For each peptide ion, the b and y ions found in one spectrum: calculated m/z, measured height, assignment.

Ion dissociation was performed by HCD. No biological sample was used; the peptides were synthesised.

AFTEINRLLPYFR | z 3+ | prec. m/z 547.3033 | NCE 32
  "175.119","6" [y1]
  "219.113","9" [b2]
  "291.655","5" [y4++]
  "320.160","2" [b3]
  "416.719","1" [b7++]
  "485.251","2" [y3]
  "539.811","6" [y8++]
  "582.303","36" [y4]
  "596.353","16" [y9++]
  "660.875","23" [y10++]
  "695.388","4" [y5]
  "711.399","100" [y11++]
  "784.933","7" [y12++]
  "808.472","2" [y6]
  "832.431","2" [b7]
  "945.515","4" [b8]
  "1058.599","1" [b9]

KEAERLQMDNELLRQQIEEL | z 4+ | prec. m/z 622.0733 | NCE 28
  "132.102","49" [y1]
  "258.145","2" [b2]
  "261.145","9" [y2]
  "390.187","3" [y3]
  "428.238","1" [b7++]
  "493.758","2" [b8++]
  "551.271","10" [b9++]
  "576.302","6" [b14+++]
  "608.293","6" [b10++]
  "618.988","8" [b15+++]
  "661.674","100" [b16+++]
  "672.814","23" [b11++]
  "699.369","43" [b17+++]
  "729.356","10" [b12++]
  "742.383","81" [b18+++]
  "743.383","15" [y18+++]
  "785.397","33" [b19+++]
  "785.898","3" [b13++]
  "786.397","9" [y19+++]
  "863.949","3" [b14++]
  "927.978","4" [b15++]
  "992.007","26" [b16++]
  "1048.549","6" [b17++]
  "1113.071","6" [b18++]
  "1114.571","4" [y18++]

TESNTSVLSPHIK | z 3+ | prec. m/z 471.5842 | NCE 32
  "147.113","16" [y1]
  "231.098","35" [b2]
  "247.658","8" [y4++]
  "260.197","14" [y2]
  "291.174","3" [y5++]
  "318.130","4" [b3]
  "347.716","6" [y6++]
  "397.256","35" [y3]
  "432.173","5" [b4]
  "491.290","1" [y9++]
  "494.309","83" [y4]
  "533.220","11" [b5]
  "548.311","13" [y10++]
  "581.341","51" [y5]
  "620.252","8" [b6]
  "694.425","100" [y6]
  "719.321","4" [b7]
  "793.493","21" [y7]
  "880.525","12" [y8]
  "981.573","8" [y9]

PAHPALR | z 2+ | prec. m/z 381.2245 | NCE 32
  "169.097","7" [b2]
  "175.119","11" [y1]
  "228.650","4" [y4++]
  "297.180","18" [y5++]
  "306.156","8" [b3]
  "332.698","2" [y6++]
  "359.240","3" [y3]
  "456.293","100" [y4]
  "593.352","13" [y5]
  "664.389","10" [y6]